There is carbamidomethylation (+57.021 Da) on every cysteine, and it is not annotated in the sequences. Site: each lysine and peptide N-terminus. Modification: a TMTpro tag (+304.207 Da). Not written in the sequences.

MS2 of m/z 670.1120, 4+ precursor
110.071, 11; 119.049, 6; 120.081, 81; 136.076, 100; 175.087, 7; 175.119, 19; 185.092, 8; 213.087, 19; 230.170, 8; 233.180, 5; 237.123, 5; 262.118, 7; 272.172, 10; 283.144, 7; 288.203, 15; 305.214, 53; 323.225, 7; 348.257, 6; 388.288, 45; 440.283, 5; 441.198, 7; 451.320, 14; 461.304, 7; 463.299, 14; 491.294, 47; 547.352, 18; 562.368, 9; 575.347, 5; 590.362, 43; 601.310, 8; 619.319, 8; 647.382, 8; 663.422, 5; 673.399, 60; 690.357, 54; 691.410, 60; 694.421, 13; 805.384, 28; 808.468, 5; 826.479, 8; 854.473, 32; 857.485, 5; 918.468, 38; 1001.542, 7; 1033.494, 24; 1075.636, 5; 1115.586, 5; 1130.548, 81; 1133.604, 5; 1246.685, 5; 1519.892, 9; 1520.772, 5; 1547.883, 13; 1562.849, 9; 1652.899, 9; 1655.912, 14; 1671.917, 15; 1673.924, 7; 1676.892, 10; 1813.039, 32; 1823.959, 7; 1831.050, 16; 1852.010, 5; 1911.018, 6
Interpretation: WVTYFNKPDIDAW[+15.9949]ELR [leaning]
Assigned peaks:
  136.076 imm. Y
  1130.548 y9
  120.081 imm. F
  691.410 b3
  673.399 b3-18
  690.357 y5
  305.214 whole tag
  491.294 b1
  590.362 b2
  918.468 y7
  854.473 b4
  805.384 y6
  1033.494 y8
  213.087 int(PD)
  175.119 y1
  547.352 int(NK)
  288.203 y2
  463.299 a1
  1547.883 b7
  694.421 int(FNK)
  1676.892 y11
  562.368 a2
  1562.849 y10
  1519.892 a7
  619.319 y4
  826.479 a4
  601.310 y4-18
  185.092 int(PD-28)
  1823.959 y12
  262.118 int(FN)
  1001.542 b5
  441.198 int(PDID)
  1115.586 b6
  857.485 int(YFNK)

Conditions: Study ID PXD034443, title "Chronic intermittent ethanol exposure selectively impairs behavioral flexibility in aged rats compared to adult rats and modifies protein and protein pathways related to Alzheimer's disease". The biological source of the sample is Rattus norvegicus. The sample: material: hippocampus; time: aged (70 weeks old at start); tmt mix: ethanol gavage and water gavage rats; fraction: 15. Digested with trypsin. The instrument was Q Exactive HF.